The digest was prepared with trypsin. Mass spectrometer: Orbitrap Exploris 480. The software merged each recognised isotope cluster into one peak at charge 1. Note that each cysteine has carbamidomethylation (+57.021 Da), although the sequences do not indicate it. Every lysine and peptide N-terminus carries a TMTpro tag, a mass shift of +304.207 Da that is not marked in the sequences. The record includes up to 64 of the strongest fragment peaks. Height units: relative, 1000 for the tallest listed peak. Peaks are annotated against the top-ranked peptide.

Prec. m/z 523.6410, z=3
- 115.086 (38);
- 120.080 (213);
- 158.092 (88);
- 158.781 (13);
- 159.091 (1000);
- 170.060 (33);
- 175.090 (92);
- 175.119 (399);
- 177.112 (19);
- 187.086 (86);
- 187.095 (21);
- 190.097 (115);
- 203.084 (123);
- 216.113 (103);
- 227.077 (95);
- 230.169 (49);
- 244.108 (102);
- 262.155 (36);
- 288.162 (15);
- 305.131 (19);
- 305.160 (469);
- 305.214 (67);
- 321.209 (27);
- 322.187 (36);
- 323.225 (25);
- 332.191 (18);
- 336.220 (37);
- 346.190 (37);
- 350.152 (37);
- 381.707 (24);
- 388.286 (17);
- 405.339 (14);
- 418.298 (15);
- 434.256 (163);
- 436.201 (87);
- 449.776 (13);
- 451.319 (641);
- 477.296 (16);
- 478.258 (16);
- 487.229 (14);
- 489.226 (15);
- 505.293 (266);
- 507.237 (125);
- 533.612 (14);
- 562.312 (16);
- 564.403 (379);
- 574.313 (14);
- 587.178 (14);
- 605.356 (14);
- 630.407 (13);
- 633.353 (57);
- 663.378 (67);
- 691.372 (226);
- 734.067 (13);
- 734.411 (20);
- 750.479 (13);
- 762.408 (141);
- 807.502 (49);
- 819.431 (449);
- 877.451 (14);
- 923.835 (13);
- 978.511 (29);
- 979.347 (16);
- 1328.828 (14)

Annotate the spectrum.
imm(W)	159.09
int. GW-CO	216.11
int. GW	244.11
intact tag	305.21
b1	434.26
y1	451.32
a2	477.30
b2	505.29
y2	564.40
a3	663.38
b3	691.37
a4	734.41
y3	750.48
b4	762.41
y4	807.50
b5	819.43

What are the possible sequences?
EAWAGWLK
Confidence: secure

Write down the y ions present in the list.
y1, y2, y3 and y4.

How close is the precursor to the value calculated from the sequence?
That is an error of +0.2 ppm, since the calculated m/z is 523.6409.

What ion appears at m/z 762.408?
The ion at m/z 762.408 is b4, corresponding to the first 4 residues (EAWA), charge 1+.